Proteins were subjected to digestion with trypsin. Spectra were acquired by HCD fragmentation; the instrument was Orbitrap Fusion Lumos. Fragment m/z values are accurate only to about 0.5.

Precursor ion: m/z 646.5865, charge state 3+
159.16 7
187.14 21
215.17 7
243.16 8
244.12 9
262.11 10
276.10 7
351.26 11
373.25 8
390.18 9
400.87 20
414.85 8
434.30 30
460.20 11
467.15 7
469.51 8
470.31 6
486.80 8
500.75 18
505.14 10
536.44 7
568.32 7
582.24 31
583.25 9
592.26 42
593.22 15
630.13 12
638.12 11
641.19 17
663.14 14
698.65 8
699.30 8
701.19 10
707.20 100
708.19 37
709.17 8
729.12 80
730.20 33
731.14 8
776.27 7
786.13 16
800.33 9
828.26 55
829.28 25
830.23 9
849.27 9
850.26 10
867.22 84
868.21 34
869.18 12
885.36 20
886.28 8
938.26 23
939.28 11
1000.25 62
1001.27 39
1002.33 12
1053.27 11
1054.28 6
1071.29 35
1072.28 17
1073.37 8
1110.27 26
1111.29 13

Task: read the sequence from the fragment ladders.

In neutral form, the 3+ precursor at m/z 646.5865 has a mass of 1936.738 Da.

In the y series, reading runs from the C-terminus and begins at water plus a proton (19.018):
y2 262.11: +243.09 = a gap that may be D + K/Q, or E + N, or G + W, or R + S (this step gives no order)
y3 390.18: +128.07 = K/Q
y4 505.14: +114.96 = D
y5 592.26: +87.12 = S
y6 707.20: +114.94 = D
y7 867.22: +160.02 = C(+57.02)
y8 938.26: +71.04 = A
y9 1053.27: +115.01 = D
y10 1110.27: +57.00 = G
From the last y ion to the intact peptide (MH+): 827.47 = an unassigned stretch

b ladder, starting at 1.007 for a proton, read from the N-terminus:
b2 215.17: +214.16 = a gap that may be D + V, or L/I + T (this step gives no order)
b4 467.15: +251.98 = a gap that may be D + H (this step gives no order)
b5 582.24: +115.09 = D
b6 729.12: +146.88 = F
b7 828.26: +99.14 = V
b8 885.36: +57.10 = G
b9 1000.25: +114.89 = D
b10 1071.29: +71.04 = A

Reading, N- to C-terminus: [214.16 Da][251.98 Da]DFVGDAC[Carbamidomethyl]DSD(K/Q)[243.09 Da] (unresolved stretches are given as masses).

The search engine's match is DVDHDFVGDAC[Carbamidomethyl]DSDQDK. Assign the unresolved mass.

The gap of 214.16 is DV, calculated 214.095.
The gap of 251.98 is DH, calculated 252.086.
The gap of 243.09 is DK, calculated 243.122.
Calculated mass 1936.738 Da; observed 1936.738 Da.

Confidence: very high, 99%
Ion assignments: 215.17 b2, 262.11 y2, 390.18 y3, 414.85 b7++, 434.30 y7++ or b8-H2O++, 467.15 b4, 469.51 y8++, 500.75 b9++, 505.14 y4, 536.44 b10++, 582.24 b5, 583.25 b5 M+1, 592.26 y5, 593.22 y5 M+1, 701.19 a6, 707.20 y6, 708.19 y6 M+1, 729.12 b6, 730.20 b6 M+1, 800.33 a7, 828.26 b7, 829.28 b7 M+1, 849.27 y7-H2O, 850.26 y7-NH3, 867.22 y7, 868.21 y7 M+1, 885.36 b8, 886.28 b8 M+1, 938.26 y8, 939.28 y8 M+1, 1000.25 b9, 1001.27 b9 M+1, 1053.27 y9, 1054.28 y9 M+1, 1071.29 b10, 1072.28 b10 M+1, 1110.27 y10, 1111.29 y10 M+1